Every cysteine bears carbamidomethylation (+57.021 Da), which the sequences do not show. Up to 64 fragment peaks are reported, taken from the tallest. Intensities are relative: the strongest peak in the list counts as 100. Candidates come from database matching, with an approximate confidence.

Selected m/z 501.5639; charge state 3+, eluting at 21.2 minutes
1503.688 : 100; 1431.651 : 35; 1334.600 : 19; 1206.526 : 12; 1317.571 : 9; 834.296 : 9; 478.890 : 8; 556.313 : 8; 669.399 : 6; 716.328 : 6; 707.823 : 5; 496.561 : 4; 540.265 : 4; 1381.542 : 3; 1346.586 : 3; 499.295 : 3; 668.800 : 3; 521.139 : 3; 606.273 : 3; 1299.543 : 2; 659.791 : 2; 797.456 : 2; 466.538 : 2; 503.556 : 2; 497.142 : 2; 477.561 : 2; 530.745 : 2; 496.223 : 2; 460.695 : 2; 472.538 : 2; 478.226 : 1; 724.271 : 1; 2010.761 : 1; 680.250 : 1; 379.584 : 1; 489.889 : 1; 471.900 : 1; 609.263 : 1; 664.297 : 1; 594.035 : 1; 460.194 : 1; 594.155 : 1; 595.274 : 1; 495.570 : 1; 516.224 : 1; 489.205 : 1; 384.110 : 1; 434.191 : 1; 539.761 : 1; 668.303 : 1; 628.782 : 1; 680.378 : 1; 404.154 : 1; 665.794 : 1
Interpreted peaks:
- y4, 499.295
- y5 +G, 556.313
- y6 +L, 669.399
- y7 +Q, 797.456
- y10 +E(fe)NI, 1206.526
- y11 +Q, 1334.600
- y12 +P, 1431.651
- y12(2+), 716.328
- b7, 834.296
- y10-17(2+), 595.274
- y11-17, 1317.571
- y12-17(2+), 707.823
- precursor-18(3+), 495.570
What it could be: {"APQENIQLGPQVR plus an iron(III) ion in place of three protons (+52.911 Da), site not determined": 0.90}
Protein match: 40S ribosomal protein S14 (PDIGIT_LOCUS13652, A0A9W4XW87)
Species: Periconia digitata

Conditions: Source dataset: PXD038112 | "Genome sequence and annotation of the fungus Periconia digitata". This one is from Periconia digitata. Conditions of this sample: strain: Y3 (CNCM I-4278); material: mycelium. The proteins had been digested by trypsin. Recorded on timsTOF Pro.